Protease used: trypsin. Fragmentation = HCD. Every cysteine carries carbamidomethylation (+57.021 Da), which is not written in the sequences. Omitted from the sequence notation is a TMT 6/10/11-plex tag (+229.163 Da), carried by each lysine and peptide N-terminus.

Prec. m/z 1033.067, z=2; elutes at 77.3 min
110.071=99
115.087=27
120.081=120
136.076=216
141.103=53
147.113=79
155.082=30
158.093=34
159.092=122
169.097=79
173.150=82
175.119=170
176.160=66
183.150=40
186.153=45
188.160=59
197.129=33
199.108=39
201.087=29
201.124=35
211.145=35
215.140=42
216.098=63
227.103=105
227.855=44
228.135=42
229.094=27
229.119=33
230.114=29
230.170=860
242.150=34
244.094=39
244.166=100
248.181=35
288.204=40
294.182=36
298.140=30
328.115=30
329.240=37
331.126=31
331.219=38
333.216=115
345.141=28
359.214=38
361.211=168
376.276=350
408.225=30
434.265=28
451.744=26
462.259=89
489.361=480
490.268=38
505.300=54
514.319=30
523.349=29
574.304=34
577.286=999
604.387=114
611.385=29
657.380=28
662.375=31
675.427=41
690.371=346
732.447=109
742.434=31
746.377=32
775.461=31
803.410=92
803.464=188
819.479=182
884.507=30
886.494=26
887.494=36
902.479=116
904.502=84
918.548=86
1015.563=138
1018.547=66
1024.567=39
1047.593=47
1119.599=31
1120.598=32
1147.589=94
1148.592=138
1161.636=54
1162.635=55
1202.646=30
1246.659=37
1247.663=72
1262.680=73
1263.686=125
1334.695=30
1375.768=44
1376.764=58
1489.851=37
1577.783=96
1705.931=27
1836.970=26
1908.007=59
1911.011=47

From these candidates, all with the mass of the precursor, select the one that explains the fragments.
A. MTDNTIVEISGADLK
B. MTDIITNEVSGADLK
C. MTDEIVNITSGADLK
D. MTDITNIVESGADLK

MTDIITNEVSGADLK, option B. Matched b and y ions: 10 for A, 19 for B, 10 for C and 14 for D.

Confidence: very high
Ion assignments:
ion	m/z
int(IT-H2O)	197.13
int(DI-CO)	201.12
int(IT)	215.14
int(TN)	216.10
int(DI)	229.12
cleaved tag	230.17
int(NE)	244.09
int(SGAD)	331.13
a1	333.22
int(TNE)	345.14
b1	361.21
y1	376.28
a2	434.27
b2	462.26
y2	489.36
b3	577.29
y3	604.39
a4	662.38
y4	675.43
b4	690.37
y5	732.45
y6	819.48
b6-H2O	886.49
b6	904.50
y7	918.55
b7	1018.55
y8	1047.59
a8	1119.60
a8 iso1	1120.60
b8	1147.59
y9	1161.64
y9 iso1	1162.64
b9	1246.66
y10	1262.68
y11	1375.77
y11 iso1	1376.76